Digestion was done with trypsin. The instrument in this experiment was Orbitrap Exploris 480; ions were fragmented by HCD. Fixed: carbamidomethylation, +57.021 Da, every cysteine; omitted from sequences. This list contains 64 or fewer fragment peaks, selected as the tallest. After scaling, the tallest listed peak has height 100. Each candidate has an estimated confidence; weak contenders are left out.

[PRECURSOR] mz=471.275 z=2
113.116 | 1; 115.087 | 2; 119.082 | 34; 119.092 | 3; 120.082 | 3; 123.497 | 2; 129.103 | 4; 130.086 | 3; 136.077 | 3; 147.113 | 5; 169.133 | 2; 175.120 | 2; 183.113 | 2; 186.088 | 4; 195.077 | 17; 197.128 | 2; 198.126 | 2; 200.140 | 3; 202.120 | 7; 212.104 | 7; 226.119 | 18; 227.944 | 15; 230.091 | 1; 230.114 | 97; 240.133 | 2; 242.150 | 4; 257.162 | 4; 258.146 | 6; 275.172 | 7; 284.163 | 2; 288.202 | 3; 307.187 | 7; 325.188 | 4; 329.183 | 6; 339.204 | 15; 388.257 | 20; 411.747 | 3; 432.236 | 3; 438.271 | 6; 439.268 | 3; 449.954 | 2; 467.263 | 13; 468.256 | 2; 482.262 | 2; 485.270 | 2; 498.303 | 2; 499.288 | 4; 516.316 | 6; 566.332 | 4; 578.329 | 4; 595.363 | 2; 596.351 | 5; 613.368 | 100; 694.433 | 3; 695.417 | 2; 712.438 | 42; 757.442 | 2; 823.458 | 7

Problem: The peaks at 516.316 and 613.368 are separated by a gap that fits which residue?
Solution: A gap of 97.052 fits proline (P), residue mass 97.053.

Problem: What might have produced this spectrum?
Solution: TQVPQIQK
ID confidence: 99%

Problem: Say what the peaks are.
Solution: 129.103 = y1-H2O; 130.086 = y1-NH3; 147.113 = y1; 169.133 = int. VP-CO; 197.128 = int. VP; 198.126 = int. PQ-CO; 202.120 = a2; 212.104 = b2-H2O; 226.119 = int. PQ; 230.114 = b2; 242.150 = int. QI; 257.162 = y2-H2O; 258.146 = y2-NH3; 275.172 = y2; 307.187 = y5²⁺; 325.188 = int. QVP; 329.183 = b3; 339.204 = int. PQI; 388.257 = y3; 438.271 = int. VPQI; 467.263 = int. PQIQ; 498.303 = y4-H2O; 499.288 = y4-NH3; 516.316 = y4; 613.368 = y5; 695.417 = y6-NH3; 712.438 = y6